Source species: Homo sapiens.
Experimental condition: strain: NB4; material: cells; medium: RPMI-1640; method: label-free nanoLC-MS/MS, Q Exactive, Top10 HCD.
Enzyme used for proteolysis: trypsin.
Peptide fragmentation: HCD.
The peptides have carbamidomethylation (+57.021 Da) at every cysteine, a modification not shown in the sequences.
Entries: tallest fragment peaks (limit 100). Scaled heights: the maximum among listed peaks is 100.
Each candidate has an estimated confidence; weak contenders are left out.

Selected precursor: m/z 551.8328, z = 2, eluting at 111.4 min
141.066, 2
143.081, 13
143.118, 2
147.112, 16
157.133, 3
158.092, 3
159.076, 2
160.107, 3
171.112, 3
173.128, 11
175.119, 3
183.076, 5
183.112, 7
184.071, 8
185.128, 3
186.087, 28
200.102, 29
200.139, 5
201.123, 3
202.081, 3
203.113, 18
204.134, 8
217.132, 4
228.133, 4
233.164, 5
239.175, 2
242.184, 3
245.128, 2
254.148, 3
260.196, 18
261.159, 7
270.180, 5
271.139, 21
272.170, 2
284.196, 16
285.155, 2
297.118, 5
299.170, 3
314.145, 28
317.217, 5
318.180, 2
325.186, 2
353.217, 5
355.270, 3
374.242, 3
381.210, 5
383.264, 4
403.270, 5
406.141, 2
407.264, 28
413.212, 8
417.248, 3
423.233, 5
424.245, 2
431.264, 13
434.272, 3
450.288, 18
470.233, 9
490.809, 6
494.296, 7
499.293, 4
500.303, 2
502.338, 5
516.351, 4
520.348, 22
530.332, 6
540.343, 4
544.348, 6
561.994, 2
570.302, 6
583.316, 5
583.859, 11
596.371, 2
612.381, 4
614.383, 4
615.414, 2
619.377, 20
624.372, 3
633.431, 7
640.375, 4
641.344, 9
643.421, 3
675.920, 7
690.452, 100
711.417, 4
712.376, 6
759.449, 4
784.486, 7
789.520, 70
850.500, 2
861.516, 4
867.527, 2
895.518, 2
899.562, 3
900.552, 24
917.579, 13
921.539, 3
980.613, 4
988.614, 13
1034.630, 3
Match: [+43.0058]-AAQVGLLFLK
Confidence in the match: 99%
Other candidates: none close
Mods: carbamylation on the N-terminus
Elemental formula: C52H87N13O13
Theoretical neutral mass: 1101.6546 Da
Matched intensity: 60%
Cleavages seen: 9 of 9
Protein: TELO2-interacting protein 2 (TTI2, Q6NXR4)
Neutral mass: 1101.651 Da
Order not fixed by the main ion series: none
Fragment assignments:
mz,ion
143.118,internal-GL-CO
147.112,y1
158.092,a2
171.112,internal-GL
186.087,b2
200.102,internal-AQ
200.139,internal-QV-CO
228.133,internal-QV
233.164,internal-LF-CO
242.184,y2-H2O
260.196,y2
261.159,internal-LF
270.180,internal-VGL
284.196,internal-GLL
285.155,internal-QVG
297.118,b3-NH3
299.170,internal-AQV
314.145,b3
317.217,y5++
374.242,internal-LLF
383.264,internal-VGLL
407.264,y3
413.212,b4
431.264,internal-GLLF
470.233,b5
502.338,y4-H2O
520.348,y4
583.316,b6
633.431,y5
690.452,y6
789.520,y7
900.552,y8-NH3
917.579,y8
988.614,y9